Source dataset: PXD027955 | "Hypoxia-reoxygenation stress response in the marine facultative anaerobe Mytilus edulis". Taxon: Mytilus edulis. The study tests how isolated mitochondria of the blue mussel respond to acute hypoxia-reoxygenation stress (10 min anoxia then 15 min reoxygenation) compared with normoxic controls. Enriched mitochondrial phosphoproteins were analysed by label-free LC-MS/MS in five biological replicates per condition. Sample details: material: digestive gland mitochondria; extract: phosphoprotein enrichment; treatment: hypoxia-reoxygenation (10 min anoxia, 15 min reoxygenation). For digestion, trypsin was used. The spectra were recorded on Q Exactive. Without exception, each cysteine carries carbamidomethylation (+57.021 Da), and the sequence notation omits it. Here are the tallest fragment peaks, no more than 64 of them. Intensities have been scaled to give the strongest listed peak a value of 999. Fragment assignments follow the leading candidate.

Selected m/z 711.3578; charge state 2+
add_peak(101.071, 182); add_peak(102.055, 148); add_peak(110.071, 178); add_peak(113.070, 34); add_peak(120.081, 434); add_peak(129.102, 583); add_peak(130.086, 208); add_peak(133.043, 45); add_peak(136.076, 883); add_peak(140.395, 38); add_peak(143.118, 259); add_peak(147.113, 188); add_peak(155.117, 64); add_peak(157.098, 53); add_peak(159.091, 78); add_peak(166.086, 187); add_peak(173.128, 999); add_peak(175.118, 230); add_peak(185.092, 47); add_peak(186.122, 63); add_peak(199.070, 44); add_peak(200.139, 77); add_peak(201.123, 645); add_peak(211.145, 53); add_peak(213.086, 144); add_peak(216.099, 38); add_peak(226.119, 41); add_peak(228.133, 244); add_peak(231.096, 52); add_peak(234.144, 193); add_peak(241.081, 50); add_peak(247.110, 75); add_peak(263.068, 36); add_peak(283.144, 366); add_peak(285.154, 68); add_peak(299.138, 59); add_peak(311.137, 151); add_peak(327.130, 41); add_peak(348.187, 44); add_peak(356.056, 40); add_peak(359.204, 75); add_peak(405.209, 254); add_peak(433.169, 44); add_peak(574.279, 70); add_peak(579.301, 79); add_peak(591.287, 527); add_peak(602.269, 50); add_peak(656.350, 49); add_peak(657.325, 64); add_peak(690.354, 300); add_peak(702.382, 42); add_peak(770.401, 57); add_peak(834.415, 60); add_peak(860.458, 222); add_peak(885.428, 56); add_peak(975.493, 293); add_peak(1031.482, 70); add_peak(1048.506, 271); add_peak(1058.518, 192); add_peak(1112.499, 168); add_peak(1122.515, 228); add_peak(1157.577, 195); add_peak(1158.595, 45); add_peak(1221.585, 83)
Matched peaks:
m/z 129.102: y1-H2O
m/z 130.086: y1-NH3
m/z 147.113: y1
m/z 159.091: imm. W
m/z 173.128: a2
m/z 201.123: b2
m/z 234.144: y2
m/z 348.187: y3
m/z 405.209: y4
m/z 591.287: y5
m/z 690.354: y6
m/z 860.458: y8
m/z 975.493: y9
m/z 1058.518: y10-CH4SO
m/z 1122.515: y10
m/z 1221.585: y11
Proposed sequence: TVVM[Oxidation]DGLVWGNSK
Reliability: 0.99
Runners-up: none
PTMs: oxidation on M4; Elemental formula: C62H100N16O20S; Error: -0.7 ppm; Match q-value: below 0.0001; Protein match: EEF1D (MEDL_4208, A0A8S3Q0I9); Protein's organism: Mytilus edulis